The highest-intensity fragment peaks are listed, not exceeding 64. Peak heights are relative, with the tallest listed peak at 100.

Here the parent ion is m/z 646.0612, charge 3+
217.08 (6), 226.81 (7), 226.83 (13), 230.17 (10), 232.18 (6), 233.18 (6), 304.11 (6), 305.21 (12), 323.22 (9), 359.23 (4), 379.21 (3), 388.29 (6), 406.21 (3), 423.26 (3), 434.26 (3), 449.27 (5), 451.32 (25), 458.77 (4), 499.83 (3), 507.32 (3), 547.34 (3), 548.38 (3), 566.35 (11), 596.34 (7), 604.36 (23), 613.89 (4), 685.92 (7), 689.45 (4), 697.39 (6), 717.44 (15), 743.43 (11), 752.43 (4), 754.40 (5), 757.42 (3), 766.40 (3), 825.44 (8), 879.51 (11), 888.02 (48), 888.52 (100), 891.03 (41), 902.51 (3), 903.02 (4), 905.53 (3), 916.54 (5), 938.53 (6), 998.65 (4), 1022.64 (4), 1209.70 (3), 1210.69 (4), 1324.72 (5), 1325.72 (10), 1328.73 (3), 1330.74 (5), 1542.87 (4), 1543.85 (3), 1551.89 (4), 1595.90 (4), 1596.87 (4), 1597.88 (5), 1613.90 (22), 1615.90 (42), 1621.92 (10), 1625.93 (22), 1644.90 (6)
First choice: (+304.21)-GSFTGALK(+304.21)DK(+304.21) - confident
Modified residues: a TMTpro tag on the N-terminus, a TMTpro tag on K8 and a TMTpro tag on K10; Elemental formula: C69[13C]21H149N15[15N]6O24; Monoisotopic mass: 1935.1611 Da; Matched intensity: 17%; Bond coverage: 8 of 9; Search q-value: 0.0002; Protein: Nitrogen fixation specific regulatory protein NifA (nifA, Q6MRD2); Protein's organism: Bdellovibrio bacteriovorus; Observed mass: 1935.162 Da; Residues the ladder does not order: G1-S2
Ions assigned:
305.21 → intact tag
449.27 → b2
451.32 → y1
499.83 → y3(2+)
566.35 → y2
596.34 → b3
685.92 → b8(2+)
697.39 → b4
743.43 → b9(2+)
754.40 → b5
825.44 → b6
938.53 → b7
998.65 → y3

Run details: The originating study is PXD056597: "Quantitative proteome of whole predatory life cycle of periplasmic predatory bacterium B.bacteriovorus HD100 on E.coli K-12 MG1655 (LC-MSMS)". In terms of species, the sample is from Bdellovibrio bacteriovorus HD100. Proteins were cut into peptides with trypsin. MS used: Orbitrap Fusion Lumos.